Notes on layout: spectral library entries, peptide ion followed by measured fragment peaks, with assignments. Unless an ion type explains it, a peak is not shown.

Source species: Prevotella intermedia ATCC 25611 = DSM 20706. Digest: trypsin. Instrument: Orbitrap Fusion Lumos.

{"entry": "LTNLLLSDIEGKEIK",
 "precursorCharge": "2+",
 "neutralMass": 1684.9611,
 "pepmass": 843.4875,
 "data": {"129.102": [206, "y1-H2O"],"147.113": [203, "y1"],"187.144": [151, "a2"],"197.128": [97, "b2-H2O"],"200.139": [232, "int(NL-CO)"],"216.097": [234, "int(TN)"],"228.134": [302, "int(NL)"],"311.171": [421, "b3-H2O"],"315.167": [121, "int(EGK)"],"329.182": [713, "b3"],"341.219": [201, "int(NLL)"],"414.271": [270, "a4"],"442.266": [521, "b4"],"538.323": [122, "b5-NH3"],"555.349": [226, "b5"],"574.354": [208, "y5"],"786.944": [108, "y14 2+"],"816.486": [200, "y7"],"931.510": [203, "y8"],"1018.540": [714, "y9"],"1131.626": [999, "y10"],"1244.711": [462, "y11"]}}
Match probability: 0.99

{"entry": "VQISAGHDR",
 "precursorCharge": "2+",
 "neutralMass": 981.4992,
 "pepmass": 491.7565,
 "data": {"86.096": [69, "imm(L/I)"],"101.071": [21, "imm(Q)"],"110.071": [55, "imm(H)"],"112.087": [18, "imm(R-NH3)"],"175.119": [272, "y1"],"183.113": [39, "int(IS-H2O)"],"200.139": [59, "a2"],"201.123": [72, "int(IS)"],"211.107": [256, "b2-NH3"],"214.155": [57, "int(QI-CO)"],"228.134": [779, "b2"],"242.150": [17, "int(QI)"],"278.135": [26, "y5 2+"],"290.146": [41, "y2"],"321.651": [72, "y6 2+"],"341.218": [39, "b3"],"353.157": [21, "int(SAGH)"],"378.194": [23, "y7 2+"],"427.204": [35, "y3"],"433.217": [128, "y8-H2O 2+"],"433.712": [182, "y8-NH3 2+"],"442.222": [17, "y8 2+"],"467.199": [21, "y4-NH3"],"484.226": [155, "y4"],"538.236": [17, "y5-NH3"],"555.263": [200, "y5"],"624.284": [18, "y6-H2O"],"625.270": [47, "y6-NH3"],"642.294": [813, "y6"],"737.367": [37, "y7-H2O"],"738.355": [59, "y7-NH3"],"755.378": [999, "y7"],"866.409": [91, "y8-NH3"],"883.436": [62, "y8"]}}
Match probability: 0.99

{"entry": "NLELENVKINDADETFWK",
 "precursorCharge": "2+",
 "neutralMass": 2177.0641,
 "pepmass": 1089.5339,
 "data": {"120.081": [280, "imm(F)"],"129.102": [477, "y1-H2O"],"130.086": [149, "y1-NH3"],"147.113": [271, "y1"],"159.092": [314, "imm(W)"],"200.139": [630, "a2"],"228.134": [999, "b2"],"301.115": [176, "int(NDA)"],"302.099": [148, "int(DAD)"],"333.193": [561, "y2"],"357.177": [644, "b3"],"480.261": [255, "y3"],"581.307": [190, "y4"],"710.355": [162, "y5"],"812.417": [180, "b7"],"1053.593": [174, "b9"],"1081.033": [151, "parent-NH3 2+"],"1125.485": [235, "y9"],"1238.570": [269, "y10"],"1366.667": [216, "y11"]}}
Match probability: 0.99